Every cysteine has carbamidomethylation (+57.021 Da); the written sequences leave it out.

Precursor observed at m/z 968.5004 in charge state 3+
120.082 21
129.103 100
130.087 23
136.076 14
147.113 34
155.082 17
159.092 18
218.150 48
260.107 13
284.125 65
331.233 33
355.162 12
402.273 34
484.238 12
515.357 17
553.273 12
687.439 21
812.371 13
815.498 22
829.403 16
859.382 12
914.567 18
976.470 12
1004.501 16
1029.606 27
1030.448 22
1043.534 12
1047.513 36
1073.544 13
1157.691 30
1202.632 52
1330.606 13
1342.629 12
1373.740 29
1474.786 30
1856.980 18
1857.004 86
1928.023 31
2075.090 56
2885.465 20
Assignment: [+43.0058]-KLGNNCVFAPADVTSEKDVQTALALAK
Confidence: more likely than not
Neutral mass: 2902.479 Da
Peak annotations: 129.103 y1-H2O, 1857.004 y18, 284.125 internal PAD, 2075.090 y20, 218.150 y2, 1047.513 b9, 402.273 y4, 147.113 y1, 331.233 y3, 1928.023 y19, 1157.691 y11, 1029.606 y10, 130.087 y1-NH3, 815.498 y8, 120.082 imm(F), 687.439 y7, 914.567 y9, 515.357 y5, 829.403 b7, 260.107 internal CV, 812.371 b7-NH3, 1330.606 b12, 484.238 internal PADVT, 355.162 internal APAD, 976.470 b8, 553.273 b5-NH3

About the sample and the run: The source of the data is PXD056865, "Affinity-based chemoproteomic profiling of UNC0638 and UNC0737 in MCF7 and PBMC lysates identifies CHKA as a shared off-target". Material from Homo sapiens was analysed. The sample: strain: MCF7; material: whole cell lysate; extract: affinity pull-down on immobilised UNC0965 (biotinylated UNC0638). The protease here was trypsin. The instrument in this experiment was Q Exactive. Where isotope peaks gave a fragment's charge, it was converted to its singly charged m/z.